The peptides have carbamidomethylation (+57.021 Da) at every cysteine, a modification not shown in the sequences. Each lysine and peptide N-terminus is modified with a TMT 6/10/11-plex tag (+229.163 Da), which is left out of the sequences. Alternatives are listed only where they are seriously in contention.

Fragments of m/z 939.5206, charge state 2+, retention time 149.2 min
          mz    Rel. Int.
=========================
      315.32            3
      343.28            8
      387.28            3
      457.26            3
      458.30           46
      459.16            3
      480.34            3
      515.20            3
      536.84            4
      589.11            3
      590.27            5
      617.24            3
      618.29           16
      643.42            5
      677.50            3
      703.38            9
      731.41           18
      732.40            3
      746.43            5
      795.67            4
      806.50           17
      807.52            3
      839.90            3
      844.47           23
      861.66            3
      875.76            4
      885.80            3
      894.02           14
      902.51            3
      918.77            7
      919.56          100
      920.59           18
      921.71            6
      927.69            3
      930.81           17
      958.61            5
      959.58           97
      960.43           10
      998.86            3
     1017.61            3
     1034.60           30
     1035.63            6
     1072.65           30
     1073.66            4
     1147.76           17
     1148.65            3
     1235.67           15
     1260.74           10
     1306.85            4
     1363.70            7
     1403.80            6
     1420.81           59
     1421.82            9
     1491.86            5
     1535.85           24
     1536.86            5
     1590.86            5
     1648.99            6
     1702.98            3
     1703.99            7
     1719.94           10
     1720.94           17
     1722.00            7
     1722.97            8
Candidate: LDCLLDIYQQVLR - near certain
Modified residues: only the fixed ones; Chemical formula: C81[13C]4H141N20[15N]O24S; Monoisotopic mass: 1877.0284 Da; Precursor error: -0.9 ppm; Matched intensity: 83%; Cleavages seen: 12 of 12; Taxon: Homo sapiens; Neutral mass: 1877.027 Da; Residues the ladder does not order: none
Ions assigned: 387.28 y3; 643.42 y5; 806.50 y6; 919.56 y7; 1034.60 y8; 1147.76 y9; 1260.74 y10; 1420.81 y11; 1535.85 y12; 343.28 b1; 458.30 b2; 618.29 b3; 731.41 b4; 844.47 b5; 959.58 b6; 1072.65 b7; 1235.67 b8; 1363.70 b9; 1491.86 b10; 1590.86 b11; 1703.99 b12; 902.51 y7-NH3; 1017.61 y8-NH3; 1403.80 y11-NH3; 315.32 a1; 590.27 a3; 703.38 a4; 930.81 prec-H2O²⁺; 459.16 b2+i; 732.40 b4+i; 807.52 y6+i; 920.59 y7+i; 960.43 b6+i; 1035.63 y8+i; 1073.66 b7+i; 1148.65 y9+i; 1421.82 y11+i; 1536.86 y12+i

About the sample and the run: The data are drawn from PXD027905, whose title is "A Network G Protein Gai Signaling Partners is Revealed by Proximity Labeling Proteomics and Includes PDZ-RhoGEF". The sample was sourced from Homo sapiens. Protein digestion was performed with trypsin. Which instrument and fragmentation? Orbitrap Fusion and CID. Fragment m/z values are accurate only to about 0.5.